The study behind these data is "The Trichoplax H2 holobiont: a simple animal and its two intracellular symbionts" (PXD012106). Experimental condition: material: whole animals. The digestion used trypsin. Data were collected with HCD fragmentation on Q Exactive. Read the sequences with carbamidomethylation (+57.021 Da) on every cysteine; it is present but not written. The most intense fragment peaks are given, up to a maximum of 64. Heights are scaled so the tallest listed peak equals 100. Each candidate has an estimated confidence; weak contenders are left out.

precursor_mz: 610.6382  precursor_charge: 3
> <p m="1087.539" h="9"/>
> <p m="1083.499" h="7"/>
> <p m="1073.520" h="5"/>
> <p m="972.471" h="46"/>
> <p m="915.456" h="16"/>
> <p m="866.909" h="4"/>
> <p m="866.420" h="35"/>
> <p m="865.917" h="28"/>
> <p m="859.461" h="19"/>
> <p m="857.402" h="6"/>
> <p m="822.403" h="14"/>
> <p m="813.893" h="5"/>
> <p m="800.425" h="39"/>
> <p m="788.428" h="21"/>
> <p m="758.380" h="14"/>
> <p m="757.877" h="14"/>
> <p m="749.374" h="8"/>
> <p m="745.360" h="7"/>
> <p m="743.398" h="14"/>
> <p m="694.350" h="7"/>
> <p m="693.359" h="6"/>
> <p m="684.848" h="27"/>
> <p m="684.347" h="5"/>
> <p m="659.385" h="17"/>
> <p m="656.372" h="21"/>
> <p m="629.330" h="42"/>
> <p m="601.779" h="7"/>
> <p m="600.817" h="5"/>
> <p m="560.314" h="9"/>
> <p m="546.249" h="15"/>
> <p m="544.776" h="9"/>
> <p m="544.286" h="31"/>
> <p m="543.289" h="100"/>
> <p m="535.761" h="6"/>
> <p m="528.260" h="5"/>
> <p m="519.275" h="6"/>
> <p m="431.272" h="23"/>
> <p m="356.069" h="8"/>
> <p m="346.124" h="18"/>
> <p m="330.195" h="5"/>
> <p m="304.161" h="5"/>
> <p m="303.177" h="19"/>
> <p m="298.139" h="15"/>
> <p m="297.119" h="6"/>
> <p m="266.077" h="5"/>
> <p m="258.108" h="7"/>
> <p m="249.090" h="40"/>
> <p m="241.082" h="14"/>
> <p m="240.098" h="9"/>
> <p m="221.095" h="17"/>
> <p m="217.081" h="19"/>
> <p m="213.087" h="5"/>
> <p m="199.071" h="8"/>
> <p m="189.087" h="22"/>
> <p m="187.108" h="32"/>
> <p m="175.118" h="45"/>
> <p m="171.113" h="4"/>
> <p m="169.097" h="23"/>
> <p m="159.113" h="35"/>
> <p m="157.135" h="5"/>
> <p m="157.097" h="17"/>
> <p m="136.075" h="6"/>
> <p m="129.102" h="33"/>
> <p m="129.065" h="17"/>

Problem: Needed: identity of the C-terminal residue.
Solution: Arginine, R.

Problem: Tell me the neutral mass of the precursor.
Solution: From (m/z − 1.00728) × 3 we get 1828.893 Da.

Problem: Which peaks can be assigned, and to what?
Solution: 159.11 a2; 169.10 b2-H2O; 171.11 int(GL); 175.12 y1; 187.11 b2; 189.09 int(SE-CO); 199.07 int(SE-H2O); 217.08 int(SE); 240.10 int(EQ-H2O); 258.11 int(EQ); 298.14 b3-H2O; 303.18 y2; 330.20 y5 2+; 346.12 int(SEE); 431.27 y3; 535.76 y9-NH3 2+; 543.29 y4-NH3; 544.29 y9 2+; 560.31 y4; 600.82 y10 2+; 629.33 y11 2+; 659.39 y5; 684.35 y12-H2O 2+; 684.85 y12-NH3 2+; 693.36 y12 2+; 749.37 y13-NH3 2+; 757.88 y13 2+; 758.38 y13 2+ M+1; 788.43 y6; 813.89 y14-NH3 2+; 822.40 y14 2+; 857.40 b8; 859.46 y7; 865.92 y15 2+; 866.42 y15 2+ M+1; 1087.54 y9

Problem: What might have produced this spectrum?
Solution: VSEEQGLNNAEVEKQR (99%)
Probable second peptide in the scan: M(ox)TGDGSLPAAER, 2+, precursor 610.78. Ions: 249.09 b2; 304.16 y2; 656.37 y6; 743.40 y7; 800.43 y8; 915.46 y9; 972.47 y10; 1073.52 y11